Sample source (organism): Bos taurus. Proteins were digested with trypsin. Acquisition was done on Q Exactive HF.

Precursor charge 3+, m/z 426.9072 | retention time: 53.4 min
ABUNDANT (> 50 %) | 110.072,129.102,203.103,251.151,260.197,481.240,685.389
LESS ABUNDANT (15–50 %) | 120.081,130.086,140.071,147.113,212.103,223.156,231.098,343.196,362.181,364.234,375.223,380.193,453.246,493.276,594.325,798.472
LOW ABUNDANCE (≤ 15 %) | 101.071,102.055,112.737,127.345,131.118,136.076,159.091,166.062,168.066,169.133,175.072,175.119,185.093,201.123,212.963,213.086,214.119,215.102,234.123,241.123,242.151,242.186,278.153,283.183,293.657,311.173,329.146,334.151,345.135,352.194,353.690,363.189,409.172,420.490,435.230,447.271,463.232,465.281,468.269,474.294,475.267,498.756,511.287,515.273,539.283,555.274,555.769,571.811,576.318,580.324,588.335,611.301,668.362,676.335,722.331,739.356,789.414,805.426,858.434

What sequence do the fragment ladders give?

Given a precursor m/z of 426.9072 and a charge of 3+, the neutral mass equals 1277.700 Da.

y ions: C-terminus first, starting mass water plus a proton (19.018):
y1 147.113: +128.095 = K
y2 260.197: +113.084 = L/I
y3 375.223: +115.026 = D
y4 474.294: +99.071 = V
y5 588.335: +114.041 = N
y6 685.389: +97.054 = P
y7 798.472: +113.083 = L/I
Spacing between the final y ion and MH+: 480.24 = a gap of unknown composition

For the b series, read from the N-terminus and start from a proton (1.007):
b2 231.098: +230.091 = a gap that may be E + T, or M + V (this step gives no order)
b4 481.240: +250.142 = a gap that may be H + L/I (this step gives no order)
b5 594.325: +113.085 = L/I
b7 805.426: +211.101 = a gap that may be N + P (this step gives no order)

What the steps support is {230.091}{250.142}LPNVDLK; they leave the rest open. L stands for leucine or isoleucine, which have the same mass.

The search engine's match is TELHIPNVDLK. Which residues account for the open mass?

- TE: calculated 230.090, observed 230.091
- LH: calculated 250.143, observed 250.142
Whole peptide: calculated 1277.698 Da, measured 1277.700.

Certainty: 99%
Matched peaks:
- y6, 685.389
- y2, 260.197
- LH internal, 251.151
- H immonium, 110.072
- a2, 203.103
- y1-18, 129.102
- b4, 481.240
- y1, 147.113
- LHI internal, 364.234
- y7, 798.472
- ELH internal, 380.193
- LH-28 internal, 223.156
- b2, 231.098
- a4, 453.246
- y6(2+), 343.196
- PN internal, 212.103
- y1-17, 130.086
- ELH-18 internal, 362.181
- b5, 594.325
- ELHI internal, 493.276
- y3, 375.223
- y8(2+), 468.269
- PNVDL internal, 539.283
- y5, 588.335
- y4, 474.294
- E immonium, 102.055
- PNV internal, 311.173
- b7, 805.426
- b4-18, 463.232
- NVD internal, 329.146
- b4(2+), 241.123
- y6-17, 668.362
- y2-18, 242.186
- VD internal, 215.102
- b2-18, 213.086
- b5-18, 576.318
- y10-18(2+), 580.324
- NV internal, 214.119